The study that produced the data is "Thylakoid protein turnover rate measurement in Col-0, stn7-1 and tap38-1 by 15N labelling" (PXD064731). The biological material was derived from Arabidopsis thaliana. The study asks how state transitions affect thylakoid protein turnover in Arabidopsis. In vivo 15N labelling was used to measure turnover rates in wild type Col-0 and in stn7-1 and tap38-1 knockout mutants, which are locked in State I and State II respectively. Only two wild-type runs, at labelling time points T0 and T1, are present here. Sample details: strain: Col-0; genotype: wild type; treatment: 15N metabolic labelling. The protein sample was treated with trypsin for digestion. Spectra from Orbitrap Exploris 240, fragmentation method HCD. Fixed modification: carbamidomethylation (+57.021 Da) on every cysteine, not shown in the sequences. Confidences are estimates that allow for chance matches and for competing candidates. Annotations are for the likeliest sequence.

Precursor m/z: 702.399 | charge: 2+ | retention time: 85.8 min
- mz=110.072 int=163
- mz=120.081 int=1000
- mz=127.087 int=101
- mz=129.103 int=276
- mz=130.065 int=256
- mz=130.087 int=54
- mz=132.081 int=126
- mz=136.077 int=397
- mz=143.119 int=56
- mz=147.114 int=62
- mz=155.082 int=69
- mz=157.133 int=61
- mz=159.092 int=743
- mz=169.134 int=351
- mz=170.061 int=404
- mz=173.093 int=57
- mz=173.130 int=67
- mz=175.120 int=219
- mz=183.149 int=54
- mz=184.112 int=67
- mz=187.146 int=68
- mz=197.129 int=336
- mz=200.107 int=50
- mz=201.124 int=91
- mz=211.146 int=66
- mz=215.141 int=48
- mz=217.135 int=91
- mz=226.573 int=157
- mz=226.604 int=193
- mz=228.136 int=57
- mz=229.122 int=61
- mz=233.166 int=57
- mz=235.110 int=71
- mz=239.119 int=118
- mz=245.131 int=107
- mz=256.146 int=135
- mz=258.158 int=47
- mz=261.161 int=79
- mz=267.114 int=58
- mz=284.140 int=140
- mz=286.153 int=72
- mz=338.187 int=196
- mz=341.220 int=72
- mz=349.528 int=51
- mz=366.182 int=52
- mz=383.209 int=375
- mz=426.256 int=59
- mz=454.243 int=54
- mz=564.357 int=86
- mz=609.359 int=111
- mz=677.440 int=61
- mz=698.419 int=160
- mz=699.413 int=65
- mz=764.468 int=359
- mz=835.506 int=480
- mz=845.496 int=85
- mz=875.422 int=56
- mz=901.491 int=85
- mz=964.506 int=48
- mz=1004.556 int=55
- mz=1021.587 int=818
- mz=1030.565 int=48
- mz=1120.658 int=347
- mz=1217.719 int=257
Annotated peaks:
mz,ion
175.120,y1
338.187,y2
564.357,y4
677.440,y5
764.468,y6
835.506,y7
1021.587,y8
1120.658,y9
1217.719,y10
609.359,y10^2
284.140,b2
383.209,b3
1004.556,y8-17
256.146,a2
169.134,int(PV-28)
173.130,int(SL-28)
197.129,int(PV)
201.124,int(SL)
136.077,Imm-Y
159.092,Imm-W
Candidates, best first: {"WPVWASLLLYR": "99%"}
PTMs: none
Monoisotopic mass: 1402.7761 Da
Matched intensity: 53%
Measured neutral mass: 1402.783 Da
Order taken from the database: none